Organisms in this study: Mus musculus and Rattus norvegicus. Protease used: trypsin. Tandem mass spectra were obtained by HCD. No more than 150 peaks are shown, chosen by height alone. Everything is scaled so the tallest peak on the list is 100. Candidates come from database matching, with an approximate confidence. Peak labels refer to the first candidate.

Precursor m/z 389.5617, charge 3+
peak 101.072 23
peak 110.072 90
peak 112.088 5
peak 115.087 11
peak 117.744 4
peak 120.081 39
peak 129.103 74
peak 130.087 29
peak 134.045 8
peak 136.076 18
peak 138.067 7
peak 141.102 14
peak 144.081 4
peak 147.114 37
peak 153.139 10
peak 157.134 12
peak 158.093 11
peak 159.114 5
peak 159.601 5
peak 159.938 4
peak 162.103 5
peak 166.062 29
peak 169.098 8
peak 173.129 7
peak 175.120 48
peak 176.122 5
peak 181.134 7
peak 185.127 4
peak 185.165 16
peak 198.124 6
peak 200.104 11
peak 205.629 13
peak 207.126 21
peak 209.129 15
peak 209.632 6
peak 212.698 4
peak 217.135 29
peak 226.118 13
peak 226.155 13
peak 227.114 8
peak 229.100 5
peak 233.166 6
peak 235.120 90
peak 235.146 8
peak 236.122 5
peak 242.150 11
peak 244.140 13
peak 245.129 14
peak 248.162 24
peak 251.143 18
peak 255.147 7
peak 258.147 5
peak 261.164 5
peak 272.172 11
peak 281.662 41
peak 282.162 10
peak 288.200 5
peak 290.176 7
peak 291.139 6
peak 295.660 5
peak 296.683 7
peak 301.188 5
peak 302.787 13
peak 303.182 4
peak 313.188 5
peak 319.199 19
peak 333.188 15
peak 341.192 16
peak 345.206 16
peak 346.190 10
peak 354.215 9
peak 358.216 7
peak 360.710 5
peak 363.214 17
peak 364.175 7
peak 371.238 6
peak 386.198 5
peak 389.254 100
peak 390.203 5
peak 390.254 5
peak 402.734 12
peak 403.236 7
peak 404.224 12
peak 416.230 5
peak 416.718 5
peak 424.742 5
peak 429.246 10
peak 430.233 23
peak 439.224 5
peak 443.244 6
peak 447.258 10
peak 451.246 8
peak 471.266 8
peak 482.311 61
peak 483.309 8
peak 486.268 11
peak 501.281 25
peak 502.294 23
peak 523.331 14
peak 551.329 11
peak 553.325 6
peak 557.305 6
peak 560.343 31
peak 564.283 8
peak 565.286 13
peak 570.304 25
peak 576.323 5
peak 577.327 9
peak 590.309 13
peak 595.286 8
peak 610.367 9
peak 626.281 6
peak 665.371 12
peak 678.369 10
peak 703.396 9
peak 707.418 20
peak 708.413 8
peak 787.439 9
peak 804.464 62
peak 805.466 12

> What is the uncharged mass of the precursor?
Neutral mass: 1165.663 Da; formula: (m/z − 1.00728) × 3.

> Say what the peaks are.
147.11 -> y1 +K, 248.16 -> y2 +T, 319.20 -> y3 +A, 447.26 -> y4 +Q, 560.34 -> y5 +L, 707.42 -> y6 +F, 354.22 -> y6++, 804.46 -> y7 +P, 402.73 -> y7++, 471.27 -> y8++ +H, 226.16 -> b2 +KP, 363.21 -> b3 +H, 360.71 -> b6++ +PFL, 424.74 -> b7++ +Q, 129.10 -> y1-H2O, 130.09 -> y1-NH3, 301.19 -> y3-H2O, 429.25 -> y4-H2O, 430.23 -> y4-NH3, 787.44 -> y7-NH3, 209.13 -> b2-NH3, 345.21 -> b3-H2O, 346.19 -> b3-NH3, 443.24 -> b4-NH3, 590.31 -> b5-NH3, 295.66 -> b5-NH3++, 703.40 -> b6-NH3, 416.23 -> b7-NH3++, 313.19 -> int. LQA, 358.22 -> int. PFL, 101.07 -> imm Q, 110.07 -> imm H, 120.08 -> imm F, 403.24 -> y7++ isotope, 805.47 -> y7 isotope

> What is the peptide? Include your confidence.
KPHPFLQATK 99%